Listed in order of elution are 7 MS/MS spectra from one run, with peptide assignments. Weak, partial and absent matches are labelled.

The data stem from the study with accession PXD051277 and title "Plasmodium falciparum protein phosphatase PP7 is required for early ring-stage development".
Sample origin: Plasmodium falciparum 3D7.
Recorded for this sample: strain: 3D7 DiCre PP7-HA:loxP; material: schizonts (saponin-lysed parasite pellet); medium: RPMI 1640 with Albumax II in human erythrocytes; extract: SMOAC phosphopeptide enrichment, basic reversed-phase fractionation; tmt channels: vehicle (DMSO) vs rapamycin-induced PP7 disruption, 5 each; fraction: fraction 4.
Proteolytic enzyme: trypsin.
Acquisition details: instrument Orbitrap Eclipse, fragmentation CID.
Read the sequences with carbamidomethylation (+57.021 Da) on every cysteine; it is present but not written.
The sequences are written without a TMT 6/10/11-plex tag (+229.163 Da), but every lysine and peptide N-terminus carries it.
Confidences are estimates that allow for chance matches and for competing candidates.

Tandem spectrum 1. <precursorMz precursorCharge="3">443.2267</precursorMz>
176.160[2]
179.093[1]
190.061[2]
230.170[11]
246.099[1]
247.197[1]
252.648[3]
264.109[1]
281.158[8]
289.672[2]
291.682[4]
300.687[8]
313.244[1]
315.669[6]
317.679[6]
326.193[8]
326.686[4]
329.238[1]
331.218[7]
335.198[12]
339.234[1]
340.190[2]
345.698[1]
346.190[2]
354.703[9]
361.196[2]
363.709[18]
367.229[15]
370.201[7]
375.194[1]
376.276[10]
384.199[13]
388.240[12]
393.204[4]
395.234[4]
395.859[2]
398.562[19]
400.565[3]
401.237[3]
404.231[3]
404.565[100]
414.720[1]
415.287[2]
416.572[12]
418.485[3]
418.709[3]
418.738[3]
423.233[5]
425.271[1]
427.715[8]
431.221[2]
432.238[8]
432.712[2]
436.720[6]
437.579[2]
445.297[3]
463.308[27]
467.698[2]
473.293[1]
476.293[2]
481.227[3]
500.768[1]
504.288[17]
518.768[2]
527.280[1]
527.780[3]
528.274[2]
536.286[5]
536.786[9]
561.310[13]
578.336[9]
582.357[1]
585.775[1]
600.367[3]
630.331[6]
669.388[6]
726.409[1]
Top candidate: HHGS(+79.97)HSK
Probability: 0.99
Precursor error: -1.3 ppm; Matched intensity: 43%; Backbone bonds with an ion: 6 of 6; Source protein: RNA-binding protein, putative (PF3D7_1110400, Q8IIQ7); Organism: Plasmodium falciparum
Peak annotations: 463.308 -> y(2); 363.709 -> y(5)-H3PO4(2+); 504.288 -> b(2); 367.229 -> b(1); 384.199 -> b(5)-H3PO4(2+); 561.310 -> b(3); 335.198 -> y(4)-H3PO4(2+); 230.170 -> cleaved tag; 376.276 -> y(1); 432.238 -> y(6)-H3PO4(2+); 300.687 -> y(3)(2+); 281.158 -> b(3)(2+); 427.715 -> b(6)-H3PO4(2+); 630.331 -> b(4)-H3PO4; 669.388 -> y(4)-H3PO4; 315.669 -> b(4)-H3PO4(2+); 291.682 -> y(3)-H2O(2+); 252.648 -> b(2)(2+); 600.367 -> y(3); 445.297 -> y(2)-H2O; 481.227 -> y(6)(2+); 476.293 -> a(2); 467.698 -> b(6)-H2O(2+); 339.234 -> a(1); 726.409 -> y(5)-H3PO4; 582.357 -> y(3)-H2O

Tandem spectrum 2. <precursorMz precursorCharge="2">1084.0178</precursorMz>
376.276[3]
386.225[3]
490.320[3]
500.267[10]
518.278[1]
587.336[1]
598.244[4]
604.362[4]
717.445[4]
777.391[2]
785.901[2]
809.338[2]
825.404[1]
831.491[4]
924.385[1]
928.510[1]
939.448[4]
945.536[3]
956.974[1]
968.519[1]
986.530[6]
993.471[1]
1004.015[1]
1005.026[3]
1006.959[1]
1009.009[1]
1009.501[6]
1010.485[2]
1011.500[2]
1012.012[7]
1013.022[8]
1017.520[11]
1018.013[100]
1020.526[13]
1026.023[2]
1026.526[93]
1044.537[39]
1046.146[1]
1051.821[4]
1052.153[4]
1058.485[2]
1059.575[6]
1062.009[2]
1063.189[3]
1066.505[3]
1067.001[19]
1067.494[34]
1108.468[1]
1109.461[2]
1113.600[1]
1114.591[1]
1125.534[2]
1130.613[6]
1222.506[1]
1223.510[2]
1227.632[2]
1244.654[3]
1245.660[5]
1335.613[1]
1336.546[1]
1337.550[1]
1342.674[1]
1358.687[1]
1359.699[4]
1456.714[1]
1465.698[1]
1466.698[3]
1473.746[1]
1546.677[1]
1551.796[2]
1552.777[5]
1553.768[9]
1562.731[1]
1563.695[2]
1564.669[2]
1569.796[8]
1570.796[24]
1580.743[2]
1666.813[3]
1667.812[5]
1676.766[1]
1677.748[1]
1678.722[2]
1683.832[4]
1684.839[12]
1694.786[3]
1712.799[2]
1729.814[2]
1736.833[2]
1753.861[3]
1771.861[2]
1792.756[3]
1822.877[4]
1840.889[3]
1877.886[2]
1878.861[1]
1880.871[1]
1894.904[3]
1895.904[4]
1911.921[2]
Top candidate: S(+79.97)SNPNNNANNNLNNK
Probability: 0.65
Next best: SS(+79.97)NPNNNANNNLNNK (confidence 0.35)
Source protein: Uncharacterized protein (PF3D7_1115800, Q8IIK7); Organism: Plasmodium falciparum
Peak annotations under the best match: 500.267 -> b(3)-H3PO4; 1553.768 -> y(12)-NH3 M+1; 1569.796 -> y(12); 1130.613 -> y(8); 1059.575 -> y(7); 1552.777 -> y(12)-NH3; 1667.812 -> y(13)-NH3 M+1; 1245.660 -> y(9) M+1; 604.362 -> y(3); 598.244 -> b(3); 717.445 -> y(4); 939.448 -> b(7)-H3PO4; 1683.832 -> y(13); 831.491 -> y(5); 490.320 -> y(2); 945.536 -> y(6); 1244.654 -> y(9); 386.225 -> b(2)-H3PO4; 376.276 -> y(1); 1666.813 -> y(13)-NH3; 1010.485 -> b(8)-H3PO4; 809.338 -> b(5); 1227.632 -> y(9)-NH3; 1337.550 -> b(10) M+1; 825.404 -> b(6)-H3PO4; 1108.468 -> b(8); 1336.546 -> b(10); 928.510 -> y(6)-NH3; 1358.687 -> y(10); 1465.698 -> b(12)-H3PO4; 1222.506 -> b(9); 587.336 -> y(3)-NH3

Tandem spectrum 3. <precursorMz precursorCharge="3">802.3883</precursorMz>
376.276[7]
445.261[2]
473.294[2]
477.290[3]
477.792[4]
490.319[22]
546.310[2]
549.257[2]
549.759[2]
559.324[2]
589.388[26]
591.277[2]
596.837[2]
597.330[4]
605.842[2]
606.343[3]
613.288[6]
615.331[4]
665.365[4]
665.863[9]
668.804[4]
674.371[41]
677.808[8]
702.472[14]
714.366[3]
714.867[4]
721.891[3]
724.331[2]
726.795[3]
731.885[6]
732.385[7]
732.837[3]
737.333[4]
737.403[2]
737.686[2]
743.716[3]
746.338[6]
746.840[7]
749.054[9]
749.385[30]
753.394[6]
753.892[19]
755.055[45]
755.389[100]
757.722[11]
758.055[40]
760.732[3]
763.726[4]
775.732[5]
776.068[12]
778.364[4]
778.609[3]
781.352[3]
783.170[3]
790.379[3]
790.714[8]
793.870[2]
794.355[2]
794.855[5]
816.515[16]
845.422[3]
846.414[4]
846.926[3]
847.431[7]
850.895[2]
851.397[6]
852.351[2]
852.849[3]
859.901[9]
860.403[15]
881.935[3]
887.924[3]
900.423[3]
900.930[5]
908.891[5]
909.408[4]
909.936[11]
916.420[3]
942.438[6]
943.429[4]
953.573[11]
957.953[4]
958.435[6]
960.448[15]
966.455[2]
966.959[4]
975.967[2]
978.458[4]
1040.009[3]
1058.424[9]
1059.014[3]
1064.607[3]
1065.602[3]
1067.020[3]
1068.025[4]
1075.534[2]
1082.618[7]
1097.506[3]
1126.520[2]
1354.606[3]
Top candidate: TNTS(+79.97)TEDHQEHNLVNK
Probability: 0.95
Precursor error: +0.2 ppm; Matched intensity: 41%; Backbone bonds with an ion: 13 of 15; Source protein: Protein HIRA (PF3D7_0501800, Q8I482); Organism: Plasmodium falciparum
Peak annotations: 674.371 -> y(9)(2+); 589.388 -> y(3); 490.319 -> y(2); 816.515 -> y(5); 860.403 -> b(13)-H3PO4(2+) M+1; 960.448 -> b(7)-H3PO4; 702.472 -> y(4); 953.573 -> y(6); 1058.424 -> b(7); 859.901 -> b(13)-H3PO4(2+); 665.863 -> y(9)-NH3(2+); 677.808 -> b(10)-H3PO4(2+); 376.276 -> y(1); 746.840 -> b(11)-H3PO4(2+) M+1; 732.385 -> y(10)(2+) M+1; 1082.618 -> y(7); 613.288 -> b(9)-H3PO4(2+); 731.885 -> y(10)(2+); 746.338 -> b(11)-H3PO4(2+); 908.891 -> b(13)(2+); 615.331 -> b(4)-H3PO4; 597.330 -> y(8)-NH3(2+); 966.959 -> b(15)-H3PO4(2+) M+1; 665.365 -> y(9)-H2O(2+); 846.926 -> y(12)(2+); 606.343 -> y(8)(2+) M+1; 1065.602 -> y(7)-H2O M+1; 1064.607 -> y(7)-H2O; 852.849 -> b(12)(2+) M+1; 726.795 -> b(10)(2+); 1097.506 -> b(8)-H3PO4; 477.290 -> y(6)(2+); 1354.606 -> b(10)-H3PO4; 845.422 -> b(6)-H3PO4; 445.261 -> b(2); 605.842 -> y(8)(2+); 852.351 -> b(12)(2+); 596.837 -> y(8)-H2O(2+); 473.294 -> y(2)-NH3; 966.455 -> b(15)-H3PO4(2+); 546.310 -> b(3); 549.759 -> b(8)-H3PO4(2+) M+1; 549.257 -> b(8)-H3PO4(2+)

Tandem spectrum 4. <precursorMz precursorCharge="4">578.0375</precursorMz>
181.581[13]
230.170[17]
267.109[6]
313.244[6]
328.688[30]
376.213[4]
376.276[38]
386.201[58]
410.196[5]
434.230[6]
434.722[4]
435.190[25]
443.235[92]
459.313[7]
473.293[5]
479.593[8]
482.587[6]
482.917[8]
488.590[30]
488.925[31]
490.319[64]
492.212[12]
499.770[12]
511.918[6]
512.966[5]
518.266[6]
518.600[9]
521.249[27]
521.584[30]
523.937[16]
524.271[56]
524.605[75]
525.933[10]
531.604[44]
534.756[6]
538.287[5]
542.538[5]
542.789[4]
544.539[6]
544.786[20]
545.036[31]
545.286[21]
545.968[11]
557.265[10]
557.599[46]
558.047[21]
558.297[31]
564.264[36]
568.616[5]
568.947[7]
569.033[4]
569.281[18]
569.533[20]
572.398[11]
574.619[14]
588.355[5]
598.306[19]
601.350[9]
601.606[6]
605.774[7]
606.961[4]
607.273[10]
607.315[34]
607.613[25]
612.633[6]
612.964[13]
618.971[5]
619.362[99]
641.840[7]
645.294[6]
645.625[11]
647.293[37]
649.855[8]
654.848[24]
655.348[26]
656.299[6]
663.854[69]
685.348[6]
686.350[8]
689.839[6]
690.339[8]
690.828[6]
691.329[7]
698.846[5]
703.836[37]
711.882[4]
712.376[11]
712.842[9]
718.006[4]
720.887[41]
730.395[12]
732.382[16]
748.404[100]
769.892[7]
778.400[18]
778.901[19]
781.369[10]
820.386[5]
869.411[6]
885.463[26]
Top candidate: RSNS(+79.97)DNLNTLHEENK
Probability: 0.75
Next best: RS(+79.97)NSDNLNTLHEENK (confidence 0.25)
Source protein: DnaJ protein, putative (PF3D7_1411300, Q8ILY2); Organism: Plasmodium falciparum
Peak annotations under the best match: 748.404 -> y(4); 619.362 -> y(3); 443.235 -> y(5)(2+); 490.319 -> y(2); 386.201 -> b(5)-H3PO4(2+); 720.887 -> y(10)(2+); 376.276 -> y(1); 647.293 -> b(9)-H2O(2+); 703.836 -> b(10)-H2O(2+); 564.264 -> b(12)(3+); 521.584 -> b(11)(3+) M+1; 328.688 -> b(4)-H3PO4(2+); 521.249 -> b(11)(3+); 885.463 -> y(5); 655.348 -> y(9)-NH3(2+); 435.190 -> b(5)(2+); 778.901 -> y(11)(2+) M+1; 778.400 -> y(11)(2+); 230.170 -> cleaved tag; 732.382 -> b(11)-H3PO4(2+); 492.212 -> b(6)(2+); 730.395 -> y(4)-H2O; 645.625 -> b(14)(3+) M+1; 712.376 -> y(10)-NH3(2+); 781.369 -> b(11)(2+); 607.273 -> b(13)(3+); 601.350 -> y(3)-H2O; 712.842 -> b(10)(2+); 605.774 -> b(8)(2+); 769.892 -> y(11)-NH3(2+); 656.299 -> b(9)(2+); 434.230 -> y(5)-H2O(2+); 267.109 -> internal HE; 645.294 -> b(14)(3+); 473.293 -> y(2)-NH3; 711.882 -> y(10)-H2O(2+); 434.722 -> y(5)-NH3(2+)

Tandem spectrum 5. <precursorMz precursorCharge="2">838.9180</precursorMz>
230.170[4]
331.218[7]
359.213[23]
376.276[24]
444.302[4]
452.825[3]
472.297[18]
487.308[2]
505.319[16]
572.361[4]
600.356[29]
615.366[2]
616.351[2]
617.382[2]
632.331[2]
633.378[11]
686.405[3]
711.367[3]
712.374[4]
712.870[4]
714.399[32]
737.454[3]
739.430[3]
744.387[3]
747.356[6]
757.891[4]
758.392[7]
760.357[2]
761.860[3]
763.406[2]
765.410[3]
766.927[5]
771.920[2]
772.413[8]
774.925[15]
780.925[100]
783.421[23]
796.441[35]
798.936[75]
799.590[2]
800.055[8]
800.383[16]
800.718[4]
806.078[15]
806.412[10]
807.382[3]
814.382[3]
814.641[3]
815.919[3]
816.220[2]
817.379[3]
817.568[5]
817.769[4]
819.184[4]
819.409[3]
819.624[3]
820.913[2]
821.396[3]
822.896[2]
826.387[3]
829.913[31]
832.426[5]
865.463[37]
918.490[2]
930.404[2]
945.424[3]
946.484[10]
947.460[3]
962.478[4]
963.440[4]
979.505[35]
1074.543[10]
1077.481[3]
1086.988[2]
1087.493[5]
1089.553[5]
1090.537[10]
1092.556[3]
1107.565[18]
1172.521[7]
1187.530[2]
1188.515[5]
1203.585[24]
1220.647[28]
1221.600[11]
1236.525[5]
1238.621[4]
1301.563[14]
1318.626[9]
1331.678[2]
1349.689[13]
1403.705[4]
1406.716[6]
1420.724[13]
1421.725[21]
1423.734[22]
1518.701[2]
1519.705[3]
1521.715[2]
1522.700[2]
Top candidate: ELQNS(+79.97)YQEK
Probability: 0.99
Precursor error: -0.6 ppm; Matched intensity: 49%; Backbone bonds with an ion: 8 of 8; Source protein: Nuclear segregation protein (PF3D7_0617200, C6KT13); Organism: Plasmodium falciparum
Peak annotations: 865.463 -> y(5)-H3PO4; 796.441 -> y(4); 979.505 -> y(6)-H3PO4; 714.399 -> b(4); 829.913 -> precursor-H2O(2+); 600.356 -> b(3); 1220.647 -> y(8)-H3PO4; 1203.585 -> b(8)-H3PO4; 376.276 -> y(1); 783.421 -> b(5)-H3PO4; 359.213 -> b(1); 1107.565 -> y(7)-H3PO4; 472.297 -> b(2); 505.319 -> y(2); 1301.563 -> b(8); 633.378 -> y(3); 1074.543 -> b(7)-H3PO4; 946.484 -> b(6)-H3PO4; 1318.626 -> y(8); 331.218 -> a(1); 1172.521 -> b(7); 1188.515 -> y(7)-NH3; 963.440 -> y(5); 230.170 -> cleaved tag; 444.302 -> a(2); 572.361 -> a(3); 686.405 -> a(4); 1077.481 -> y(6); 945.424 -> y(5)-H2O; 1187.530 -> y(7)-H2O; 487.308 -> y(2)-H2O; 615.366 -> y(3)-H2O; 616.351 -> y(3)-NH3

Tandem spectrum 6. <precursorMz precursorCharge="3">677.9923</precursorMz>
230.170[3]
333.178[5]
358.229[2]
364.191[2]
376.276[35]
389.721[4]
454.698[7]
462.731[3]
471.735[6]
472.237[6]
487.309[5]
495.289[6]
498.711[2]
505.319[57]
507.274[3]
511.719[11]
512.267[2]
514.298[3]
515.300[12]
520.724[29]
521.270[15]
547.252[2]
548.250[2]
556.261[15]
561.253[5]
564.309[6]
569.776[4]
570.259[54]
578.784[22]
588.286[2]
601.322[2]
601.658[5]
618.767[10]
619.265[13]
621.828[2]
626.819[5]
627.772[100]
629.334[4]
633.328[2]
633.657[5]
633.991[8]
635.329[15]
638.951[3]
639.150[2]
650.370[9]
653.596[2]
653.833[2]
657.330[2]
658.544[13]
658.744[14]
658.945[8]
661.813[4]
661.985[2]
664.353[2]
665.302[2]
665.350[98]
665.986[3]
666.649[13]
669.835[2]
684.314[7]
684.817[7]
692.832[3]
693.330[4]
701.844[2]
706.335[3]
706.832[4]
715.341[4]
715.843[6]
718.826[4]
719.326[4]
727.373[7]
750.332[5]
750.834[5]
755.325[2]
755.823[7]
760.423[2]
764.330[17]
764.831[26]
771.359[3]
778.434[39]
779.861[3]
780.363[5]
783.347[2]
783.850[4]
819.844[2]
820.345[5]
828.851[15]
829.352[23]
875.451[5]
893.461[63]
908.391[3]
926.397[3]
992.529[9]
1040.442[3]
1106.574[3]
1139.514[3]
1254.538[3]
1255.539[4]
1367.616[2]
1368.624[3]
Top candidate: QHS(+79.97)YTNVDLCEK
Probability: 0.99
Precursor error: +0.6 ppm; Matched intensity: 79%; Backbone bonds with an ion: 9 of 11; Source protein: Uncharacterized protein (PF3D7_0406000, Q8I1W8); Organism: Plasmodium falciparum
Peak annotations: 627.772 -> b(8)(2+); 665.350 -> y(3); 893.461 -> y(5); 505.319 -> y(2); 570.259 -> b(7)(2+); 778.434 -> y(4); 376.276 -> y(1); 520.724 -> b(6)(2+); 764.831 -> b(10)(2+) M+1; 829.352 -> b(11)(2+) M+1; 578.784 -> b(8)-H3PO4(2+); 764.330 -> b(10)(2+); 521.270 -> b(7)-H3PO4(2+); 635.329 -> b(9)-H3PO4(2+); 828.851 -> b(11)(2+); 619.265 -> b(8)-NH3(2+); 511.719 -> b(6)-H2O(2+); 618.767 -> b(8)-H2O(2+); 992.529 -> y(6); 727.373 -> b(4)-H3PO4; 684.817 -> b(9)(2+) M+1; 755.823 -> b(10)-NH3(2+); 684.314 -> b(9)(2+); 454.698 -> b(5)-H2O(2+); 472.237 -> b(6)-H3PO4(2+) M+1; 715.843 -> b(10)-H3PO4(2+) M+1; 471.735 -> b(6)-H3PO4(2+); 564.309 -> b(3)-H3PO4; 495.289 -> b(2); 875.451 -> y(5)-H2O; 820.345 -> b(11)-NH3(2+); 780.363 -> b(11)-H3PO4(2+) M+1; 561.253 -> b(7)-H2O(2+); 333.178 -> y(3)(2+); 487.309 -> y(2)-H2O; 715.341 -> b(10)-H3PO4(2+); 389.721 -> y(4)(2+); 1255.539 -> b(8) M+1; 1139.514 -> b(7); 1106.574 -> y(7); 779.861 -> b(11)-H3PO4(2+); 230.170 -> cleaved tag; 1254.538 -> b(8); 926.397 -> b(5); 1040.442 -> b(6); 908.391 -> b(5)-H2O; 1368.624 -> b(9) M+1; 755.325 -> b(10)-H2O(2+); 819.844 -> b(11)-H2O(2+); 1367.616 -> b(9); 760.423 -> y(4)-H2O; 364.191 -> b(4)-H3PO4(2+); 358.229 -> b(1)

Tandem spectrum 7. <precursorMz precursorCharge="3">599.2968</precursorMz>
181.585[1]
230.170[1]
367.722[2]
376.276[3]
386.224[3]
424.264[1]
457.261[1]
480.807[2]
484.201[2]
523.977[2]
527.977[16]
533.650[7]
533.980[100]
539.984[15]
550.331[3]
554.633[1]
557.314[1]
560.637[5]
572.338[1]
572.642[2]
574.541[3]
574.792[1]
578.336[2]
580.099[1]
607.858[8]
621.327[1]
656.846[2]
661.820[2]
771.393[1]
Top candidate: SS(+79.97)AGGS(+79.97)IIRSDK
Probability: 0.70
Next best: S(+79.97)SAGGS(+79.97)IIRSDK (confidence 0.30)
Source protein: Guanylate cyclase alpha (GCalpha, Q8IHY1); Organism: Plasmodium falciparum
Peak annotations under the best match: 607.858 -> y(10)-H3PO4(2+); 386.224 -> b(2)-H3PO4; 376.276 -> y(1); 480.807 -> y(6)(2+); 656.846 -> y(10)(2+); 484.201 -> b(2); 578.336 -> y(3); 661.820 -> b(11)-H3PO4(2+); 367.722 -> y(4)(2+); 457.261 -> b(3)-H3PO4; 572.338 -> y(9)-H3PO4(2+); 424.264 -> y(5)(2+); 621.327 -> y(9)(2+); 230.170 -> cleaved tag